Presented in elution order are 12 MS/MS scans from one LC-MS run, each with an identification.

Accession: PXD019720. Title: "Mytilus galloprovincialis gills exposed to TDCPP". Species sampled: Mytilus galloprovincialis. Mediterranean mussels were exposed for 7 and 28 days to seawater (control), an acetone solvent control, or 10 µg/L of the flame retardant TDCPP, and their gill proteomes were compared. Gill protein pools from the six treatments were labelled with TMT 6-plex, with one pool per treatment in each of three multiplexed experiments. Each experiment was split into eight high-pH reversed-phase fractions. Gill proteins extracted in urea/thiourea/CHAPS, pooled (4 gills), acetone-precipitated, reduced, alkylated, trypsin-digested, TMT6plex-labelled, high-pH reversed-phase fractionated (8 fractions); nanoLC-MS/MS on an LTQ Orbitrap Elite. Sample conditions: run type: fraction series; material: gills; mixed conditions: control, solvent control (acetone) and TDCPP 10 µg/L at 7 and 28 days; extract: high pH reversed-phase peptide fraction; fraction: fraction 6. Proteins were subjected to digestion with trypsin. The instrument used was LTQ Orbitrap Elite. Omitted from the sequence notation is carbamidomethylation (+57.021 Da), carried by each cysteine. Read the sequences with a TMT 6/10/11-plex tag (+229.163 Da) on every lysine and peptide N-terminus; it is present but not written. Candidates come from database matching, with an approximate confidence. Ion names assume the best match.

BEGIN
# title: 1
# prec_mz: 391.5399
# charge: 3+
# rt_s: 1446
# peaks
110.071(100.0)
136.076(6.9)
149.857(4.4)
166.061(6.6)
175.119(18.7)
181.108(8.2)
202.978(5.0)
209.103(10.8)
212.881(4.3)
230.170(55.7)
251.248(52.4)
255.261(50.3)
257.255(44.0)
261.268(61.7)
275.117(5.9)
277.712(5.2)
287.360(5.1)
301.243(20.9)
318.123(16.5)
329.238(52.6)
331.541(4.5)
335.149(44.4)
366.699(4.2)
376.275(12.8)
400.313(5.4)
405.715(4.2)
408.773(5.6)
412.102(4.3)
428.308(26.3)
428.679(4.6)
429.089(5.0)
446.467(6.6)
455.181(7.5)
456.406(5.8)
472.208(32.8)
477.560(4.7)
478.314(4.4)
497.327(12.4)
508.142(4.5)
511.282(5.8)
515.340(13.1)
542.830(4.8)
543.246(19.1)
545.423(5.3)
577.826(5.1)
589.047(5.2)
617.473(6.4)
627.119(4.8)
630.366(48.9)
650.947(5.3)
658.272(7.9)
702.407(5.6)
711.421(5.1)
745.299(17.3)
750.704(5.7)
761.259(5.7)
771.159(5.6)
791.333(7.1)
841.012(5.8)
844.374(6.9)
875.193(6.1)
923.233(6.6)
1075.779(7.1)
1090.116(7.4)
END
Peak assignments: 110.071: imm. H; 175.119: y1; 181.108: internal AH-CO; 209.103: internal AH; 230.170: whole tag; 301.243: a1; 318.123: y2-NH3; 329.238: b1; 335.149: y2; 400.313: a2; 428.308: b2; 455.181: y3-NH3; 472.208: y3; 497.327: b3-H2O; 515.340: b3; 543.246: y4; 630.366: b4; 658.272: y5; 745.299: y6; 844.374: y7
Sequences that fit:
1) VVSDAHCR, 0.99
Chemical formula: C45[13C]4H82N15[15N]O15S

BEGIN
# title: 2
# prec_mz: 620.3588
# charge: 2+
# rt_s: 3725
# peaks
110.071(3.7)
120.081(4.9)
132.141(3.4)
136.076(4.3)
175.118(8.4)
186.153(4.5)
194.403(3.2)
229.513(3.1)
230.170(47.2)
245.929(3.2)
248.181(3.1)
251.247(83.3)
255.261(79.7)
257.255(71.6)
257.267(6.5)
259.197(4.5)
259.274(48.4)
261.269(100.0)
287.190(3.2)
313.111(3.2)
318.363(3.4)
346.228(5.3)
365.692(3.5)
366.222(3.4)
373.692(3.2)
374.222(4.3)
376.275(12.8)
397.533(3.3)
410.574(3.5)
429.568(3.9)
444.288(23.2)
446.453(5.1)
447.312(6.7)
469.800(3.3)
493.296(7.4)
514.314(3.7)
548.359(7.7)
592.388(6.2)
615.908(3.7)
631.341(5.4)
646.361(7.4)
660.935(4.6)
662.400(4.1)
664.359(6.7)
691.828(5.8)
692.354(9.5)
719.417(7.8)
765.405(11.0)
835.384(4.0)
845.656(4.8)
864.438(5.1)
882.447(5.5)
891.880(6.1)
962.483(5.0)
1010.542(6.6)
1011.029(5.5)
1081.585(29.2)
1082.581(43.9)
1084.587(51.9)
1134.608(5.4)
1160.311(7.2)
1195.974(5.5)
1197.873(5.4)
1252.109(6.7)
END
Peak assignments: 120.081: imm. F; 230.170: whole tag; 259.197: a1; 287.190: b1; 346.228: a2; 374.222: b2; 376.275: y1; 447.312: y2; 493.296: a3; 548.359: y3; 662.400: y4; 664.359: a5; 692.354: b5; 719.417: y5; 864.438: b7
Sequences that fit:
1) GSFGNTAK, 0.90
Chemical formula: C49[13C]8H92N12[15N]2O16

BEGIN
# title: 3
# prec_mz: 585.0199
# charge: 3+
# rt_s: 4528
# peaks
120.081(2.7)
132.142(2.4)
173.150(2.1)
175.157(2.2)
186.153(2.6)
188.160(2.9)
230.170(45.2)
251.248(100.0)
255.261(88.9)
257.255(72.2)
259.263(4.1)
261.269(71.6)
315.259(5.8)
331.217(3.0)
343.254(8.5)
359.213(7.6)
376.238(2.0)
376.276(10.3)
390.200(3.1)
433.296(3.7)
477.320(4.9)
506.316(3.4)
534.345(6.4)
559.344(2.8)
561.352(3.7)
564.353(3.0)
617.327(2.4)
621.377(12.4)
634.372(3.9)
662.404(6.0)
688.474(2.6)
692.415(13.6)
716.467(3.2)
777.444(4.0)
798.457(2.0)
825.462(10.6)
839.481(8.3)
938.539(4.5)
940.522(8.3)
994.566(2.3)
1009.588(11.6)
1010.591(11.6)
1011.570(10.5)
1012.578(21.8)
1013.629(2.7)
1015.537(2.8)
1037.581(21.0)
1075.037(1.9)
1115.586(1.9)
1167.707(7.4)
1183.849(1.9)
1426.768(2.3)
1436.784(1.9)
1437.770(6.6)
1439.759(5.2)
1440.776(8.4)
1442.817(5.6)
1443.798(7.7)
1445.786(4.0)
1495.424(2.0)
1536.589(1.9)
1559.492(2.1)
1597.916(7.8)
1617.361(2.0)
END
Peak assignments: 120.081: imm. F; 230.170: whole tag; 331.217: a1; 359.213: b1; 376.276: y1; 477.320: y2; 564.353: y3; 621.377: y4; 688.474: a2; 692.415: y5; 716.467: b2; 839.481: y6; 940.522: y7; 1037.581: y8
Sequences that fit:
1) EKPTFAGSTK, 0.90
Chemical formula: C71[13C]12H136N15[15N]3O22

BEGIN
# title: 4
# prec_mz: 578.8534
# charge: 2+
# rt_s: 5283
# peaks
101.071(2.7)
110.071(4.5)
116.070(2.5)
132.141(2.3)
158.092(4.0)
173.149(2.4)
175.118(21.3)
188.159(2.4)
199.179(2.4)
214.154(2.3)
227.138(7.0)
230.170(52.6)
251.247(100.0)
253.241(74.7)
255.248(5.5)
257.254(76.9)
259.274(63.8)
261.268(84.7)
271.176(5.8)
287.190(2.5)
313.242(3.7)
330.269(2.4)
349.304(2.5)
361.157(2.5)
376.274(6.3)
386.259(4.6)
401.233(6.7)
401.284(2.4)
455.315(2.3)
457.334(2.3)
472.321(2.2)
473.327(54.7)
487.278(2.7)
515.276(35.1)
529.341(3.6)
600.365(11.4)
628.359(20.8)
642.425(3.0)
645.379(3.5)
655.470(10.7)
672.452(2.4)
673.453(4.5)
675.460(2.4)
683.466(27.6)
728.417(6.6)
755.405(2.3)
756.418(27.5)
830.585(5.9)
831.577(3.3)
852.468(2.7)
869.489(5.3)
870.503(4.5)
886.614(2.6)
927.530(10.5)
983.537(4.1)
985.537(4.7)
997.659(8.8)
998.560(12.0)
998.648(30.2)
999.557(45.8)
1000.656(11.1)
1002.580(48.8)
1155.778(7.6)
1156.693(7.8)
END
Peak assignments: 101.071: imm. Q; 158.092: y1-NH3; 175.118: y1; 230.170: whole tag; 271.176: y2-NH3; 287.190: b1; 401.233: b2; 401.284: y3; 487.278: a3; 515.276: b3; 529.341: y4; 600.365: a4; 628.359: b4; 642.425: y5; 728.417: a5; 756.418: b5; 852.468: b6-NH3; 869.489: b6; 870.503: y7; 1156.693: precursor
Sequences that fit:
1) GNNIQLLR, 0.90
Chemical formula: C47[13C]4H90N15[15N]O14

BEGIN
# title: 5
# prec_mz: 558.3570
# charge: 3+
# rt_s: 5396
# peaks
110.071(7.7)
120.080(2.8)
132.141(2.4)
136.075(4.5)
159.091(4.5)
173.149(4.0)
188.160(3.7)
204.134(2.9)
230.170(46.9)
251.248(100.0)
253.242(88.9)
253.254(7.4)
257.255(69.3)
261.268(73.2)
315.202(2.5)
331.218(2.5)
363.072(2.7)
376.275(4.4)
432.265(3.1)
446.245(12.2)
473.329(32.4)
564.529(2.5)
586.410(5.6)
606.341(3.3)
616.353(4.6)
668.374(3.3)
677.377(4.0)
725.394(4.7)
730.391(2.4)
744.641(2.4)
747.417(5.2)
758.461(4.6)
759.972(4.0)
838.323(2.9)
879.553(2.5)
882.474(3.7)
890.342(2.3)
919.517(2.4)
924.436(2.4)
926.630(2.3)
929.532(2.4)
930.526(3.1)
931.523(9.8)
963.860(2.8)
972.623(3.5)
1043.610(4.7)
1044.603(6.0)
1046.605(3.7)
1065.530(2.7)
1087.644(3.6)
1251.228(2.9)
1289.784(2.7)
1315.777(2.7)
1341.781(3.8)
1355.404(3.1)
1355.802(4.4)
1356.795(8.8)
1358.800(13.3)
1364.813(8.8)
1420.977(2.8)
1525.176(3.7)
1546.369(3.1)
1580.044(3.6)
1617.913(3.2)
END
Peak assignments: 230.170: whole tag; 331.218: b1; 376.275: y1; 446.245: b2; 473.329: y2; 586.410: y3; 616.353: b4; 730.391: b5; 926.630: y4-NH3; 1087.644: b6
Sequences that fit:
1) TDVANKLPK, 0.90
Chemical formula: C67[13C]12H136N15[15N]3O20

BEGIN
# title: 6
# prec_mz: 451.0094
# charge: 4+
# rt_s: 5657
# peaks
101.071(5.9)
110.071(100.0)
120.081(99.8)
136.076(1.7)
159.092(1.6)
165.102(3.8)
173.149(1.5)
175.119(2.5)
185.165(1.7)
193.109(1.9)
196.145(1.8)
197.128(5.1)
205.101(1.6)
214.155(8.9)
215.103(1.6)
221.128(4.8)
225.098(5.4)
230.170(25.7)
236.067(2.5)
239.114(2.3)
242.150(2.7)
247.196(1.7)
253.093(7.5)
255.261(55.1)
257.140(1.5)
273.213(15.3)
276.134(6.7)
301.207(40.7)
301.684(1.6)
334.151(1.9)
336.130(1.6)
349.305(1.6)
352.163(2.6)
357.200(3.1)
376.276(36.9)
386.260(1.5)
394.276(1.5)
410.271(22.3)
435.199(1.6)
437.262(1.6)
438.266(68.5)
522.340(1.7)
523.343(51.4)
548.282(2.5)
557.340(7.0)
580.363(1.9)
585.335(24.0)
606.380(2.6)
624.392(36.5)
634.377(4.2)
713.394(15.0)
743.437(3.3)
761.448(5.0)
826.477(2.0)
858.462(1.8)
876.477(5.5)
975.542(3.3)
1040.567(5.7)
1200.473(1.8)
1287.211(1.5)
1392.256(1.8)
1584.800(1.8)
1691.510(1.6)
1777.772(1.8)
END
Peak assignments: 101.071: imm. Q; 110.071: imm. H; 120.081: imm. F; 214.155: internal QI-CO; 215.103: internal VD; 225.098: internal DH-CO; 230.170: whole tag; 239.114: internal HT; 242.150: internal QI; 253.093: internal DH; 273.213: a1; 276.134: internal FQ; 301.207: b1; 352.163: internal VDH; 357.200: b4^2+; 376.276: y1; 410.271: a2; 438.266: b2; 523.343: y2; 557.340: a3; 585.335: b3; 606.380: y3-H2O; 624.392: y3; 713.394: b4; 743.437: y4-H2O; 761.448: y4; 826.477: b5; 858.462: y5-H2O; 876.477: y5; 975.542: y6; 1040.567: b7
Sequences that fit:
1) AHFQIVDHTFK, 0.99
Chemical formula: C79[13C]8H131N19[15N]2O20

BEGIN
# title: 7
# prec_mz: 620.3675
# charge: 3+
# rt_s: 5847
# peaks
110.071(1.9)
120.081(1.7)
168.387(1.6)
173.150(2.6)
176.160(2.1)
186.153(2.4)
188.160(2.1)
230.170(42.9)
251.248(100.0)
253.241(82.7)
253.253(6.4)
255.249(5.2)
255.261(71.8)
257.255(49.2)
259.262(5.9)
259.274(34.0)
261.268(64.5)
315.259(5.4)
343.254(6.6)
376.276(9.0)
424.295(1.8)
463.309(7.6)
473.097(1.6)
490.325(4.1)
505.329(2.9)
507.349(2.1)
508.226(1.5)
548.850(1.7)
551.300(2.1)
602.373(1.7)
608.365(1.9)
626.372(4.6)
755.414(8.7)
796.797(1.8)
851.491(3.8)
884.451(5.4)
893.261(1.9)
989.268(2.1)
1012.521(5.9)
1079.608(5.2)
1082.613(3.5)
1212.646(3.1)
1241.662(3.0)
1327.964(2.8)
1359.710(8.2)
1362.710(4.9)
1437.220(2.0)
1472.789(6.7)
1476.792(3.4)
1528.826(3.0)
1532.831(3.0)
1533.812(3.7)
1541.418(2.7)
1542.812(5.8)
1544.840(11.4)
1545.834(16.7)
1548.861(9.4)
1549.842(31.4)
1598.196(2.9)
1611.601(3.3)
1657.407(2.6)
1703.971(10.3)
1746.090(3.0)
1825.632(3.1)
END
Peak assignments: 120.081: imm. F; 230.170: whole tag; 315.259: a1; 343.254: b1; 376.276: y1; 424.295: b3^2+; 463.309: y2; 490.325: b2; 608.365: y3-H2O; 626.372: y3; 755.414: y4; 884.451: y5; 1012.521: y6
Sequences that fit:
1) IFKQEEYSK, 0.90
Chemical formula: C78[13C]12H142N15[15N]3O23

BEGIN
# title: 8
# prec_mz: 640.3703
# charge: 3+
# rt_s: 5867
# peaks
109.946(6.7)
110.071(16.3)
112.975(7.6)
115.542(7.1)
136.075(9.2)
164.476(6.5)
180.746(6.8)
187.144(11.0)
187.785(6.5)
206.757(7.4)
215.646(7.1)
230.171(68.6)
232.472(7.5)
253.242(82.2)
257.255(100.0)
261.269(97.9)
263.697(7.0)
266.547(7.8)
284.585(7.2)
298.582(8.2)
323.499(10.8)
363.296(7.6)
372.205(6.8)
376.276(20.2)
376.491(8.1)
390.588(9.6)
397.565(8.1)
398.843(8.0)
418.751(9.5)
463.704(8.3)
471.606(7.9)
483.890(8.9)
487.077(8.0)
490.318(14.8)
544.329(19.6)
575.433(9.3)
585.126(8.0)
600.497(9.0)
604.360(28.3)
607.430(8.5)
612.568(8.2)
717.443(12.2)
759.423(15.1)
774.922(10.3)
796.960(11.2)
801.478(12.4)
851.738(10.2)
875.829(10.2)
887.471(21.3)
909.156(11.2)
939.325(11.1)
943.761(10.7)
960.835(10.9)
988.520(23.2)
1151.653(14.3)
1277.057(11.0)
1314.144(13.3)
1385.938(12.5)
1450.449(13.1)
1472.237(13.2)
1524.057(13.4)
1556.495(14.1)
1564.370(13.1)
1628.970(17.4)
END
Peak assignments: 230.171: whole tag; 376.276: y1; 490.318: y3; 544.329: b4; 604.360: y4; 717.443: y5; 759.423: b6; 887.471: b7; 988.520: b8
Sequences that fit:
1) VTGGNTQTITINGGK, 0.99
Chemical formula: C76[13C]8H145N21[15N]2O27

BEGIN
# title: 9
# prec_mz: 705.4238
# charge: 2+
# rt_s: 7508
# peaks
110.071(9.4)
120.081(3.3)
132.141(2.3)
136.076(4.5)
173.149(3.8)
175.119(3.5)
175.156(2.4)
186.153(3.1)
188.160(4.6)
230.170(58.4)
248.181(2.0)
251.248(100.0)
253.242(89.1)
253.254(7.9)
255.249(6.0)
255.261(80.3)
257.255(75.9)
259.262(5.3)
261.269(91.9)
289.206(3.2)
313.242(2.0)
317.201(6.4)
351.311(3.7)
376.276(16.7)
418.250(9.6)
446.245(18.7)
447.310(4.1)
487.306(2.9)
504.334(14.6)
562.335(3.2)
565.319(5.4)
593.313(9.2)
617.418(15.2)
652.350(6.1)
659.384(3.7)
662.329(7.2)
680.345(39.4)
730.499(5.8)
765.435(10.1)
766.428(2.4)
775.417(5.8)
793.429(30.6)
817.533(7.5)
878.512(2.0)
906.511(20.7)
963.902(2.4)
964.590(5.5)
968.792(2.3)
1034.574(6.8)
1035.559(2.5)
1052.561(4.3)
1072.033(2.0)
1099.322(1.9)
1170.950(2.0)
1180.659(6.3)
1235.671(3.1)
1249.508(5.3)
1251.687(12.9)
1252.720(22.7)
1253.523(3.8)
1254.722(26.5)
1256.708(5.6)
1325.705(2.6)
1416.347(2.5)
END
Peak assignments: 120.081: imm. F; 230.170: whole tag; 289.206: a1; 317.201: b1; 376.276: y1; 418.250: a2; 446.245: b2; 487.306: y2-NH3; 504.334: y2; 565.319: a3; 593.313: b3; 617.418: y3; 652.350: a4; 662.329: b4-H2O; 680.345: b4; 730.499: y4; 765.435: a5; 775.417: b5-H2O; 793.429: b5; 817.533: y5; 878.512: a6; 906.511: b6; 1034.574: b7
Sequences that fit:
1) SEFSIIQK, 0.99
Chemical formula: C59[13C]8H110N12[15N]2O18

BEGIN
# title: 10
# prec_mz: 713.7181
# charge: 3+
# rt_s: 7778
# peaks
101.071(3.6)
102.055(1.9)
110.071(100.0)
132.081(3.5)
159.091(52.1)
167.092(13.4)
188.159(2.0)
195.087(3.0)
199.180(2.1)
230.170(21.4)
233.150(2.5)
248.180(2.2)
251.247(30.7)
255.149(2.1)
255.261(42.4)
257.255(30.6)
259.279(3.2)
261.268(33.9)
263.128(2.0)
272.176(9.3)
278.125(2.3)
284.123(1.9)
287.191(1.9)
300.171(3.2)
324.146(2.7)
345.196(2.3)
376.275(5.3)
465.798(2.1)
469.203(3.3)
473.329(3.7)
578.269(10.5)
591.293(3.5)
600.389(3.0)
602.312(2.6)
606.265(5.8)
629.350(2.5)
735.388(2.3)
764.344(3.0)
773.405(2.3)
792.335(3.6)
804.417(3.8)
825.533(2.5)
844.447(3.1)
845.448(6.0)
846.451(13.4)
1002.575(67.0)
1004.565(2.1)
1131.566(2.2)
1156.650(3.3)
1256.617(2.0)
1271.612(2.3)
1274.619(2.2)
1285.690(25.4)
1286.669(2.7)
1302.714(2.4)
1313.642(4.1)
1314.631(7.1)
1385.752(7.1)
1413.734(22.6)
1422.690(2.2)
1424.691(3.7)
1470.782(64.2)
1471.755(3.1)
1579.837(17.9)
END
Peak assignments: 101.071: imm. Q; 102.055: y1-H2O; 110.071: imm. H; 159.091: imm. W; 167.092: internal GH-CO; 195.087: internal GH; 230.170: whole tag; 233.150: y2; 272.176: internal WI-CO; 284.123: internal PGE; 287.191: b1; 300.171: internal WI; 324.146: internal HW; 469.203: internal PGEQG; 606.265: internal PGEQGH; 804.417: b11^2+; 1002.575: b5; 1156.650: b7; 1285.690: b8; 1385.752: a9; 1413.734: b9; 1470.782: b10
Sequences that fit:
1) GWKGDPGEQGHWIIT, 0.99
Chemical formula: C93[13C]8H149N23[15N]2O26

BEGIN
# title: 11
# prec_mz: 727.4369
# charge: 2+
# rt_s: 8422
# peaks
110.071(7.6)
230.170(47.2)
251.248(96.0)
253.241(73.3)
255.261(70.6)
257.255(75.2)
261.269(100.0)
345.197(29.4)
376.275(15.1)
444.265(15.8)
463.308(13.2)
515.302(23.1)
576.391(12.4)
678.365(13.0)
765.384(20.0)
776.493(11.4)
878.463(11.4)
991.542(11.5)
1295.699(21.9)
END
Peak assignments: 230.170: whole tag; 345.197: b1; 376.275: y1; 444.265: b2; 463.308: y2; 515.302: b3; 576.391: y3; 678.365: b4
Sequences that fit:
1) DVAYSLLSK, 0.99
Chemical formula: C61[13C]8H114N12[15N]2O19

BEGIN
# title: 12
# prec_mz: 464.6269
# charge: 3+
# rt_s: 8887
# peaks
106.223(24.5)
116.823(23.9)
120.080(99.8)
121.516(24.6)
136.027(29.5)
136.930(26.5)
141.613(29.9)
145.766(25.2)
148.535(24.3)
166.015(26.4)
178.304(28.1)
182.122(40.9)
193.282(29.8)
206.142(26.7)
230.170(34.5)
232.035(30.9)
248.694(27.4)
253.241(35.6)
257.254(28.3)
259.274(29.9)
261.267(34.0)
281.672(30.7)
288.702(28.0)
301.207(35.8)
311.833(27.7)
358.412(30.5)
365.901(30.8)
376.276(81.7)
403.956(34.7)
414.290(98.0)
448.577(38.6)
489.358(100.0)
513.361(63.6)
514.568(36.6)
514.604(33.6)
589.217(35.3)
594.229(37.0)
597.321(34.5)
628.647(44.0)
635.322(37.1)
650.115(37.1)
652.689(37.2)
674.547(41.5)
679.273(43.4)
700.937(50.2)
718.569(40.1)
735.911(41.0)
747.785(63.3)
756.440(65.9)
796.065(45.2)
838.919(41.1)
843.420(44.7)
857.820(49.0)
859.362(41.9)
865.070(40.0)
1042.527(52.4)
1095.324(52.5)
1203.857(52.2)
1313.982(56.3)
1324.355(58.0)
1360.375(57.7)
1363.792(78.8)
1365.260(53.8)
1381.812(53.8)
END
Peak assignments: 120.080: imm. F; 230.170: whole tag; 301.207: b1; 376.276: y1; 414.290: b2; 489.358: y2; 513.361: b3; 756.440: b5
Sequences that fit:
1) ALVQDFIK, 0.98
Chemical formula: C60[13C]8H112N12[15N]2O16